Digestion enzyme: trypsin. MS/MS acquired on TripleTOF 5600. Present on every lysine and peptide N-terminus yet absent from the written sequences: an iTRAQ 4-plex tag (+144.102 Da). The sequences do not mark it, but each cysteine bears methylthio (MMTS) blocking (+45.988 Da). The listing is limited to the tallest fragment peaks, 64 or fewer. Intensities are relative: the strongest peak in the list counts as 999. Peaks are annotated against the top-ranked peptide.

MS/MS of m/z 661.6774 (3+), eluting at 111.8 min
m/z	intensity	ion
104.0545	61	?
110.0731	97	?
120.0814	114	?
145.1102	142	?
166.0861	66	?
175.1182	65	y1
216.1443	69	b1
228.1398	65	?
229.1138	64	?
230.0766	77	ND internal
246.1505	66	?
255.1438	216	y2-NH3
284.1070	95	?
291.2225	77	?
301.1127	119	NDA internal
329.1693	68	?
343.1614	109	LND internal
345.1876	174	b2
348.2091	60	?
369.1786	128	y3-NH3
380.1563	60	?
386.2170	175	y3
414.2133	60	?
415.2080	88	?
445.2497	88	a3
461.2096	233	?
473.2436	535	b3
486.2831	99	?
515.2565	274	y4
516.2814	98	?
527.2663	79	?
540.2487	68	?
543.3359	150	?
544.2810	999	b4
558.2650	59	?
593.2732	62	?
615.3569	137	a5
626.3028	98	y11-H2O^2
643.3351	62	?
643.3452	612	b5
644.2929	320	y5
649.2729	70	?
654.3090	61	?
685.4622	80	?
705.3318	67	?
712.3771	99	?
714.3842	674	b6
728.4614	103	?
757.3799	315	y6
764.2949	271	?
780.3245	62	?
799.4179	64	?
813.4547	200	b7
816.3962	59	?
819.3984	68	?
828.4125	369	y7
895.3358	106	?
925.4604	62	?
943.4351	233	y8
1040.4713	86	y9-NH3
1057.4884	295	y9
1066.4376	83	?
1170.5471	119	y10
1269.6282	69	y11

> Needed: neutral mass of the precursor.
Applying (m/z − 1.00728) × 3 yields 1982.010 Da.

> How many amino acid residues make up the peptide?
17 residues in total.

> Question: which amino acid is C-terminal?
Arginine, R.

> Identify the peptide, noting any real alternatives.
AEQAVAVLNDALEENPR
Est. probability: 0.99